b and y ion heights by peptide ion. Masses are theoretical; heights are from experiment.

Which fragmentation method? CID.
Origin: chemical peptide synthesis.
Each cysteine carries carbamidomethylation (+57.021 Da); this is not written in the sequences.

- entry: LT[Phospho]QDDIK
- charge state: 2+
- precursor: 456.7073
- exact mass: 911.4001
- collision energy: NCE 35
m/z	relative abundance	ion
147.113	60	y(1)
260.197	999	y(2)
295.105	80	b(2)
309.658	10	y(5)++
375.224	60	y(3)
423.164	10	b(3)
490.251	80	y(4)
538.191	40	b(4)
618.309	260	y(5)
653.218	420	b(5)
766.302	10	b(6)
799.323	70	y(6)
//

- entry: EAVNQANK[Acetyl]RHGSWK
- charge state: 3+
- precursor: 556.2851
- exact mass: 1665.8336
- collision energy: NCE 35
m/z	relative abundance	ion
201.087	40	b(2)
300.155	20	b(3)
307.656	10	y(5)++
385.706	50	y(6)++
414.198	20	b(4)
470.759	40	y(7)++
477.246	50	y(4)
527.781	200	y(8)++
563.299	320	y(9)++
595.805	60	b(10)++
614.305	20	y(5)
627.329	220	y(10)++
667.832	20	b(12)++
684.350	999	y(11)++
733.884	460	y(12)++
760.871	120	b(13)++
769.403	80	y(13)++
770.406	20	y(6)
//

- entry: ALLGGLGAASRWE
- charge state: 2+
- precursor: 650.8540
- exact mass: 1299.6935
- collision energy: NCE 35
m/z	relative abundance	ion
298.213	70	b(3)
334.140	250	y(2)
355.234	30	b(4)
412.255	140	b(5)
445.230	20	y(8)++
484.288	180	b(11)++
490.241	240	y(3)
502.251	60	y(10)++
525.340	360	b(6)
558.793	490	y(11)++
577.273	929	y(4)
582.361	110	b(7)
615.336	80	y(12)++
719.347	250	y(6)
724.435	210	b(9)
776.369	789	y(7)
811.467	160	b(10)
889.453	120	y(8)
946.474	140	y(9)
967.568	999	b(11)
1003.496	270	y(10)
1116.580	80	y(11)
1153.648	70	b(12)
//

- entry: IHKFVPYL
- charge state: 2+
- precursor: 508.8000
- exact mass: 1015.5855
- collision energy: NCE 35
m/z	relative abundance	ion
251.150	170	b(2)
295.165	60	y(2)
313.195	10	b(5)++
361.721	20	b(6)++
379.245	60	b(3)
392.218	400	y(3)
443.253	999	b(7)++
452.258	609	y(7)++
491.286	589	y(4)
526.314	30	b(4)
625.382	360	b(5)
638.355	10	y(5)
722.435	40	b(6)
766.450	300	y(6)
885.498	90	b(7)
903.509	30	y(7)
//